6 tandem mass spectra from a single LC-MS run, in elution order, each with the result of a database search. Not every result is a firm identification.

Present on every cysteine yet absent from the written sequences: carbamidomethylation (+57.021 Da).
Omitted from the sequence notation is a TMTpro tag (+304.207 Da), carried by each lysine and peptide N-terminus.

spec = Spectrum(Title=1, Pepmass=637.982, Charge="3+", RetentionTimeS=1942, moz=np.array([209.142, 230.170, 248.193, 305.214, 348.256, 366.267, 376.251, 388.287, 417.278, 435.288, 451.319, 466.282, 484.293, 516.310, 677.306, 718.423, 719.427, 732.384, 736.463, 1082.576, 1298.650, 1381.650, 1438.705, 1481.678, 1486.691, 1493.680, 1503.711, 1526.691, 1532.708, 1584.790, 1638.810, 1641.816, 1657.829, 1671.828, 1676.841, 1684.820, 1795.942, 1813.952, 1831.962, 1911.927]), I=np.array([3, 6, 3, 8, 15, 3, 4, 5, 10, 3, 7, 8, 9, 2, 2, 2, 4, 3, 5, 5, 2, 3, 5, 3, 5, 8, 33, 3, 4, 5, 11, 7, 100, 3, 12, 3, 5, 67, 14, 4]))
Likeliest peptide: AAS(ph)SESSGDREK
Confidence in the match: good, 85%
Runners-up: none in contention
Monoisotopic mass: 1910.9232 Da | Cleavages seen: 5 of 11 | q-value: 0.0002 | Protein: Splicing factor 3B subunit 2 (Sf3b2, Q3UJB0) | Residues: 324-335 | Residues whose order the peaks leave open: A2-S3, S4-E5, S6-D9, R10-E11
What each peak is: 348.256 -> a1 | 305.214 -> cleaved tag | 451.319 -> y1 | 736.463 -> y3 | 1082.576 -> y7 | 1438.705 -> y11-H3PO4 | 376.251 -> b1 | 1911.927 -> parent | 732.384 -> b5-H3PO4 | 1298.650 -> y9 | 516.310 -> b3-H3PO4

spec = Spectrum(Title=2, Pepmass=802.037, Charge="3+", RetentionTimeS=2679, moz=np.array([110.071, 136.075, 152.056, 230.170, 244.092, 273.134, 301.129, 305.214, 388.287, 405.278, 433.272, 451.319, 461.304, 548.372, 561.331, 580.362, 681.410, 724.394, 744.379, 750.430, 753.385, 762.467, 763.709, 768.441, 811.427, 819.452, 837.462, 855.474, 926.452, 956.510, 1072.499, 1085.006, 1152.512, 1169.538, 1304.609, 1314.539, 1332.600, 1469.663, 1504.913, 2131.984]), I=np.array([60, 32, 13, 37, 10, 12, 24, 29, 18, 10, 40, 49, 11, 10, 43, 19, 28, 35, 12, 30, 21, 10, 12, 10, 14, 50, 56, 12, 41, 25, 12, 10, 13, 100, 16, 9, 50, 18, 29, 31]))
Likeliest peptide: QQYSDQDYHS(ph)STEK
Confidence in the match: tentative, 55%
Runners-up: QQYSDQDYHSS(ph)TEK [tentative, 40%]
Protein: Tight junction protein 2 (Tjp2, Q9Z0U1) | Residues: 401-414
What each peak is for the first candidate: 1169.538 -> b7 | 110.071 -> imm H | 837.462 -> y5-H3PO4 | 1332.600 -> b8 | 451.319 -> y1 | 561.331 -> b2 | 926.452 -> b5 | 433.272 -> b1 | 724.394 -> b3 | 136.075 -> imm Y | 750.430 -> y4-H2O | 305.214 -> cleaved tag | 681.410 -> y3 | 301.129 -> int YH | 580.362 -> y2 | 1469.663 -> b9 | 1304.609 -> a8 | 811.427 -> b4 | 1152.512 -> b7-NH3 | 1072.499 -> y6 | 273.134 -> int YH-CO | 405.278 -> a1 | 244.092 -> int DQ | 768.441 -> y4

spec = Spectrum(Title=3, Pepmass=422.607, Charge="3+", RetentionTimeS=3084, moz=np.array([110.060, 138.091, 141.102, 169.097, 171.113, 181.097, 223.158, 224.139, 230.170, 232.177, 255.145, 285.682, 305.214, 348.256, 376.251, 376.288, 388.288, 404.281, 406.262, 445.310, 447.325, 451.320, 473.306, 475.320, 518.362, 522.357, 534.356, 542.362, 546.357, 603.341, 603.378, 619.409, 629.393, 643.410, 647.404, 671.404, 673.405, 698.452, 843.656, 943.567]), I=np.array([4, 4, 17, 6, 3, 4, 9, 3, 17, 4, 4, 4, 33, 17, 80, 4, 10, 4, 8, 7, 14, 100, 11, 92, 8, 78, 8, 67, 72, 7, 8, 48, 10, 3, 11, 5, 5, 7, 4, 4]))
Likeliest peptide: AVATPAK
Confidence in the match: firm, 99%
Runners-up: none in contention
Monoisotopic mass: 1264.8000 Da | Cleavages seen: 6 of 6 | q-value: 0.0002 | Protein: Nucleolin (Ncl, P09405) | Residues: 89-95 | Residues whose order the peaks leave open: none
What each peak is: 451.320 -> y1 | 475.320 -> b2 | 376.251 -> b1 | 522.357 -> y2 | 546.357 -> b3 | 619.409 -> y3 | 305.214 -> cleaved tag | 348.256 -> a1 | 141.102 -> int PA-CO | 447.325 -> a2 | 647.404 -> b4 | 629.393 -> b4-H2O | 518.362 -> a3 | 169.097 -> int PA | 171.113 -> int VA

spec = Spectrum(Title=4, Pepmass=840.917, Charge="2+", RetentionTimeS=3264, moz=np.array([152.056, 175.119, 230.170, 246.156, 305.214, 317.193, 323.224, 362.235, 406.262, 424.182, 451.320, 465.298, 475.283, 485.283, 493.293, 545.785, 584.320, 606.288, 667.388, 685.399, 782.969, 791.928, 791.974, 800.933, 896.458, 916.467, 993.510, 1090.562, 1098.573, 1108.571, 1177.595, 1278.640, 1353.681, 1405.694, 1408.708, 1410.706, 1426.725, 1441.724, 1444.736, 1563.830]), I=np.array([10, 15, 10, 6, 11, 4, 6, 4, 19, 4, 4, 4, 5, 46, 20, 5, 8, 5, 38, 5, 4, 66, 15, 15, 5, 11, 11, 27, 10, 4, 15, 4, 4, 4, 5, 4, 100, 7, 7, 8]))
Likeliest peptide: TSPPGGDLS(ph)PAAAR
Confidence in the match: firm, 99%
Runners-up: none in contention
Monoisotopic mass: 1679.8205 Da | Cleavages seen: 7 of 13 | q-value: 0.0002 | Protein: Forkhead box protein C2 (Foxc2, Q61850) | Residues: 279-292 | Residues whose order the peaks leave open: P3-D7, L8-S9, P10-A11
What each peak is: 791.928 -> parent-H3PO4 2+ | 485.283 -> y5 | 667.388 -> y7-H3PO4 | 1090.562 -> y12-H3PO4 | 493.293 -> b2 | 406.262 -> b1 | 1177.595 -> y13-H3PO4 | 175.119 -> y1 | 305.214 -> cleaved tag | 916.467 -> b7 | 993.510 -> y11-H3PO4 | 1098.573 -> b9-H3PO4 | 246.156 -> y2 | 475.283 -> b2-H2O | 545.785 -> y12-H3PO4 2+ | 896.458 -> y10-H3PO4 | 424.182 -> int PPGGD | 317.193 -> y3 | 465.298 -> a2

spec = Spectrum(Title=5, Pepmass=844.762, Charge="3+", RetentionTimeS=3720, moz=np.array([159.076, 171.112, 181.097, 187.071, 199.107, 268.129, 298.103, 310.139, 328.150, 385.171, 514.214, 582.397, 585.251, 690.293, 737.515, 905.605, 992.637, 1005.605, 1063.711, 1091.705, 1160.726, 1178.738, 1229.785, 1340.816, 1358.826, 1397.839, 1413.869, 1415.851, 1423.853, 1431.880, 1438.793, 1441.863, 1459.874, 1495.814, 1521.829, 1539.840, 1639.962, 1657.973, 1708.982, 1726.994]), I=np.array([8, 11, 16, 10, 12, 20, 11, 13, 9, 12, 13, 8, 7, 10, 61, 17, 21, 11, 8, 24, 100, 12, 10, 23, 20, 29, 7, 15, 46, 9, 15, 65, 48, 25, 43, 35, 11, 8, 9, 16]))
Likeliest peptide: KPASVS(ph)PTTPTSPTEGEAS
Confidence in the match: fair, 70%
Runners-up: KPASVSPTT(ph)PTSPTEGEAS [speculative, 15%]; KPASVSPT(ph)TPTSPTEGEAS [speculative, 10%]
Protein: Cytoplasmic dynein 1 light intermediate chain 1 (Dync1li1, Q8R1Q8) | Residues: 505-523
What each peak is for the first candidate: 1160.726 -> b6-H3PO4 | 737.515 -> b1 | 1459.874 -> b9-H3PO4 | 1539.840 -> b9-H2O | 1091.705 -> b5 | 992.637 -> b4 | 1358.826 -> b8-H3PO4 | 905.605 -> b3 | 181.097 -> int PT-H2O | 1438.793 -> b8-H2O | 514.214 -> int PTEGE | 310.139 -> int PTE-H2O | 385.171 -> int PTEG | 199.107 -> int PT | 171.112 -> int PT-CO | 690.293 -> y7 | 187.071 -> int EG | 328.150 -> int PTE | 1063.711 -> a5 | 159.076 -> y2-H2O | 1657.973 -> b11-H3PO4 | 585.251 -> int PTEGEA

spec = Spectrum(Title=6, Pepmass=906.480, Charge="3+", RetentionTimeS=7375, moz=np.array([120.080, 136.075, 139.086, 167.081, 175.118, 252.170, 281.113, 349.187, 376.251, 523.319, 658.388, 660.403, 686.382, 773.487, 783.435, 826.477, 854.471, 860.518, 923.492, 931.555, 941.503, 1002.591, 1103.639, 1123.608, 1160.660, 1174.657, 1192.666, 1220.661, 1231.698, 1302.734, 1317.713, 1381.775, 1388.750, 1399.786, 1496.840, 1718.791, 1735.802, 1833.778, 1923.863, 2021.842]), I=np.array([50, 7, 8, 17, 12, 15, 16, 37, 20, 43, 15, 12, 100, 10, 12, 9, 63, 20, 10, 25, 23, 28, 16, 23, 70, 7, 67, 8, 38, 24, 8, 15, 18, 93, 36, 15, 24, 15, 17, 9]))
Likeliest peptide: AFYPASLS(ph)PPAAGTAASLSTALLR
Confidence in the match: firm, 98%
Runners-up: none in contention
Monoisotopic mass: 2716.4162 Da | Cleavages seen: 18 of 23 | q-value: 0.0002 | Protein: Forkhead box protein D2 (Foxd2, O35392) | Residues: 362-385 | Residues whose order the peaks leave open: L7-S8, S19-L23
What each peak is: 686.382 -> b3 | 1399.786 -> y15 | 1160.660 -> y12 | 854.471 -> b5 | 120.080 -> imm F | 523.319 -> b2 | 1231.698 -> y13 | 1496.840 -> y16 | 1002.591 -> y10 | 931.555 -> y9 | 1302.734 -> y14 | 941.503 -> b6 | 1123.608 -> b8-H3PO4 | 376.251 -> b1 | 860.518 -> y8 | 1388.750 -> b11-H3PO4 | 1103.639 -> y11 | 658.388 -> a3 | 1381.775 -> y15-H2O | 660.403 -> y6 | 783.435 -> b4 | 175.118 -> y1 | 773.487 -> y7 | 923.492 -> b6-H2O | 826.477 -> a5 | 1220.661 -> b9-H3PO4 | 1317.713 -> b10-H3PO4 | 136.075 -> imm Y

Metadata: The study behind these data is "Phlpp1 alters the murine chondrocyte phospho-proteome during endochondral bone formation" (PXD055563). The sample was sourced from Mus musculus. Sample details: material: chondrocytes; extract: phosphopeptide enriched (Fe-NTA); fraction: 11. The proteins were cleaved with trypsin. Run on Orbitrap Fusion Lumos.